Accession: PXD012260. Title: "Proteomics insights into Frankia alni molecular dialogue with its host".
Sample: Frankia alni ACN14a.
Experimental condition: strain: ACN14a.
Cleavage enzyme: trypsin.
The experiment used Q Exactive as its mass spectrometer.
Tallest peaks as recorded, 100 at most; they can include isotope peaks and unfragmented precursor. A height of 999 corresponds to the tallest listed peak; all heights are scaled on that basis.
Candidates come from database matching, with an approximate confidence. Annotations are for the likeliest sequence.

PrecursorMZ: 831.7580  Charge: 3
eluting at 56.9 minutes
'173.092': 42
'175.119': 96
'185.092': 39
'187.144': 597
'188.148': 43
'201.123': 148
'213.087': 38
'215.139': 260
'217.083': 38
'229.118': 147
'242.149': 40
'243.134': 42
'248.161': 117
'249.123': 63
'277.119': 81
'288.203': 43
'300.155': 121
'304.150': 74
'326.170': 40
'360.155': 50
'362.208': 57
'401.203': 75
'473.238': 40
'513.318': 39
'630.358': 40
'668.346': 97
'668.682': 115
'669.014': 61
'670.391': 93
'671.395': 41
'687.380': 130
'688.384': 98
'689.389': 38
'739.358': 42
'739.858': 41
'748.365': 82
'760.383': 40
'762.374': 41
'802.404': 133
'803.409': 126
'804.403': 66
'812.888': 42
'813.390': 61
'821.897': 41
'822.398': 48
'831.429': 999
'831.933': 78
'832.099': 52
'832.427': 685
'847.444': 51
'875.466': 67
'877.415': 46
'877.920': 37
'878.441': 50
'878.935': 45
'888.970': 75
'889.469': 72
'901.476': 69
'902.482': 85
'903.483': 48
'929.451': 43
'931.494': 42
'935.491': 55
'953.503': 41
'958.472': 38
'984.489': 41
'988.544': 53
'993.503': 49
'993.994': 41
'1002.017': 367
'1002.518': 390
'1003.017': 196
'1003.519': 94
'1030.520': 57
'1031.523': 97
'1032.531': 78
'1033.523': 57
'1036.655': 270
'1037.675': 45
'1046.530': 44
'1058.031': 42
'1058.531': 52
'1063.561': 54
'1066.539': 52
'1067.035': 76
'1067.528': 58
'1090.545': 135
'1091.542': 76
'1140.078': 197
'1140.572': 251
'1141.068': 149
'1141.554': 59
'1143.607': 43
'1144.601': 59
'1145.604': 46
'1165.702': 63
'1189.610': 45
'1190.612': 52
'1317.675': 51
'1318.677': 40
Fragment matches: y2 at 248.161 | y14++ at 888.970 | y15++ at 953.503 | y16++ at 1002.017 | y17++ at 1066.539 | y18++ at 1140.078 | y18+++ at 760.383 | b2 at 215.139 | b3 at 362.208 | b16++ at 993.503 | b17++ at 1067.035 | b4-H2O at 473.238 | b16-H2O++ at 984.489 | b17-H2O++ at 1058.031 | a2 at 187.144 | a2 isotope at 188.148 | y14++ isotope at 889.469 | y16++ isotope at 1002.518 | y16++ 2nd isotope at 1003.017 | y16++ 3rd isotope at 1003.519 | b17-H2O++ isotope at 1058.531 | b17++ isotope at 1067.528 | y18++ isotope at 1140.572 | y18++ 2nd isotope at 1141.068
Proposed peptide: TIFEPEHEEFRELVQTFITK
Estimated probability: 90%
Elemental formula: C115H173N27O35
Theoretical neutral mass: 2492.2587 Da
Precursor error: -2.6 ppm
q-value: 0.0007
Observed mass: 2492.252 Da
Residues whose order the peaks leave open: T1-I2, H7-T16, T19-K20